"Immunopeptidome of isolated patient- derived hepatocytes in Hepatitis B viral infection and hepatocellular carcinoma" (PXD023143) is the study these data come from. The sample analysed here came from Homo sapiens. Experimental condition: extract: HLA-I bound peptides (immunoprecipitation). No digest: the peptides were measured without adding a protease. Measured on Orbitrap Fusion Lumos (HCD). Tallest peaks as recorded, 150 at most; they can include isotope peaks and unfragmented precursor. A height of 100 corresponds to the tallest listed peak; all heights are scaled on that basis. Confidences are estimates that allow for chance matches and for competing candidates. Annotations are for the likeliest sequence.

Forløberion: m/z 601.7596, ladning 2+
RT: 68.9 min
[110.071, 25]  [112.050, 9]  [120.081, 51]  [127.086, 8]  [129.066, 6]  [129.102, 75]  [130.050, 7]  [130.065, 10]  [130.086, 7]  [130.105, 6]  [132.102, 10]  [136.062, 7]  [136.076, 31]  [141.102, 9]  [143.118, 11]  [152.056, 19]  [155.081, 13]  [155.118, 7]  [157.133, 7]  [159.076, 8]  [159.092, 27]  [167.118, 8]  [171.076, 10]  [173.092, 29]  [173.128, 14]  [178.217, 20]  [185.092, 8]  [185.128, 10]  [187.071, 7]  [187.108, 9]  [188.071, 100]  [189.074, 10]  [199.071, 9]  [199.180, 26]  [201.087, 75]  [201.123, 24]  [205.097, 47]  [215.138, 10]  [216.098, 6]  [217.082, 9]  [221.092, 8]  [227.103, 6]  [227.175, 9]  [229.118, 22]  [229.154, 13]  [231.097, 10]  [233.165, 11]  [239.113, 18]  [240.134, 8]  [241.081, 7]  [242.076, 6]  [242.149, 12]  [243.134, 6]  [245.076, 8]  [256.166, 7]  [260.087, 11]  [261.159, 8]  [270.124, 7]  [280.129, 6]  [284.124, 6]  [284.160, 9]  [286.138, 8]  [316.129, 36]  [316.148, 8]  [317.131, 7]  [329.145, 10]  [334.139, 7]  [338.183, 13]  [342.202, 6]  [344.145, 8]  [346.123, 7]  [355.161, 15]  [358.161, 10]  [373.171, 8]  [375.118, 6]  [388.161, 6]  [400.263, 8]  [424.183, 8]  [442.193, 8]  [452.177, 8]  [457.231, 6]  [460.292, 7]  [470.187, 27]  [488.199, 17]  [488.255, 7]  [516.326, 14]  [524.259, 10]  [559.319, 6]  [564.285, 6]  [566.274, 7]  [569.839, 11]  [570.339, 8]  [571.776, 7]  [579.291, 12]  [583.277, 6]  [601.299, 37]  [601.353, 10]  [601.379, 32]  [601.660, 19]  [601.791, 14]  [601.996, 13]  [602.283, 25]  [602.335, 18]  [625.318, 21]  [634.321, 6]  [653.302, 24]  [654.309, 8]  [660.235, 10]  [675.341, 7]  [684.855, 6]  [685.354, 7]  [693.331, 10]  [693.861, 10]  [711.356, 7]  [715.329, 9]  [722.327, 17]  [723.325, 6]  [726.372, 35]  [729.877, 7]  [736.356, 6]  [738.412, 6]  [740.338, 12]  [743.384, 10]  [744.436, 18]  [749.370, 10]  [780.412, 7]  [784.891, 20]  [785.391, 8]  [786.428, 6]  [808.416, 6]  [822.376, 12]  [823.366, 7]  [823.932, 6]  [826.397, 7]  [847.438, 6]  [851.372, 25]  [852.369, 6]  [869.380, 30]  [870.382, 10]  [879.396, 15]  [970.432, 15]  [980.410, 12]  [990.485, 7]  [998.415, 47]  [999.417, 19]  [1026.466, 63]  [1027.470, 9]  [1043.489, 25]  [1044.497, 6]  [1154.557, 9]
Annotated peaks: 205.097: y1, 334.139: y2, 239.113: b2, 338.183: b3, 524.259: b4, 653.302: b5, 740.338: b6, 869.380: b7, 998.415: b8, 316.129: y2-18, 722.327: b6-18, 851.372: b7-18, 980.410: b8-18, 970.432: a8, 346.123: int ESE, 110.071: immonium H, 159.092: immonium W, 317.131: y2-18+i, 654.309: b5+i, 723.325: b6-18+i, 852.369: b7-18+i, 870.382: b7+i, 999.417: b8+i
Best match: HTVWESEEW
ID confidence: 99%
Modified residues: none | Elemental formula: C55H71N13O18 | Precursor mass error: +0.5 ppm | Share of listed intensity explained: 20% | Bond coverage: 7 of 8 | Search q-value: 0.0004 | Protein: COMM domain-containing protein 8 (COMMD8, Q9NX08) | Protein positions: 43-51 | Taxon: Homo sapiens | Neutral mass: 1201.505 Da | Residues whose order the peaks leave open: H1-T2